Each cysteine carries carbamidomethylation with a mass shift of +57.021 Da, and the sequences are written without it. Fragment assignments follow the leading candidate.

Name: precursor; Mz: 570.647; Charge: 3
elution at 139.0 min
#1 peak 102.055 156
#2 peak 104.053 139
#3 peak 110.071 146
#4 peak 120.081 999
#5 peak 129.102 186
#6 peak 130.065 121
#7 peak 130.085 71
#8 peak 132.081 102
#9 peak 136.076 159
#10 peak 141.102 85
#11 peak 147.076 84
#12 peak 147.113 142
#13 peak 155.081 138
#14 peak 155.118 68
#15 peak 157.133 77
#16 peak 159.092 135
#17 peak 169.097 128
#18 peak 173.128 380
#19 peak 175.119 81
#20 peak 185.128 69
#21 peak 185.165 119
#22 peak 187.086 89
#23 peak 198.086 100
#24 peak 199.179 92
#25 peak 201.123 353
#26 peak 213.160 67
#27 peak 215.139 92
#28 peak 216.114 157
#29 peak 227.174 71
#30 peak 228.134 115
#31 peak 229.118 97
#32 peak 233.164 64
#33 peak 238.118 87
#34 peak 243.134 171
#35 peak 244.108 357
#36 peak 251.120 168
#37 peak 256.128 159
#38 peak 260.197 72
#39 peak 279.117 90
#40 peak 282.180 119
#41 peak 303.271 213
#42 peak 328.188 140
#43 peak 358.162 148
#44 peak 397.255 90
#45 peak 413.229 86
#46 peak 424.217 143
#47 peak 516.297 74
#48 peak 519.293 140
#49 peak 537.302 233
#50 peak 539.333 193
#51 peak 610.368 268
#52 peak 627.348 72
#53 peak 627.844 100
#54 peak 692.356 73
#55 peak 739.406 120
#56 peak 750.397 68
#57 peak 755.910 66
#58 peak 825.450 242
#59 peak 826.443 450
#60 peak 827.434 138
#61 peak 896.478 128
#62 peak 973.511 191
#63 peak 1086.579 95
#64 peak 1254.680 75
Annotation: y(1) (147.113) | y(2) (260.197) | y(3) (397.255) | y(5) (539.333) | y(6) (610.368) | y(7) (739.406) | y(8) (826.443) | y(9) (973.511) | y(10) (1086.579) | y(12) (1254.680) | y(12)(2+) (627.844) | b(2) (201.123) | y(1)-18 (129.102) | y(1)-17 (130.085) | a(2) (173.128) | int PGT-18 (238.118) | int PGT (256.128) | int PAL (282.180) | int PGTPA (424.217) | int PGTPAL (537.302) | immonium E (102.055) | immonium H (110.071) | immonium F (120.081)
Best hit: LSPGTPALFSEAAAHLK (0.99)
Modifications: none
Intensity explained: 50%
Protein: Band 4.1-like protein 4B (EPB41L4B, Q9H329)
Protein positions: 546-562
Organism: Homo sapiens
Order taken from the database: L1-S2, P3-T5, P6-A7

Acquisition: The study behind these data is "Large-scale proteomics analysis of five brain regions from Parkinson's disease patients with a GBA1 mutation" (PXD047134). Organism of origin: Homo sapiens. Conditions of this sample: material: brain tissue; clinical group: idiopathic Parkinson's disease. The peptides come from proteins digested with trypsin. Fragment spectra were generated by HCD and measured on Q Exactive HF.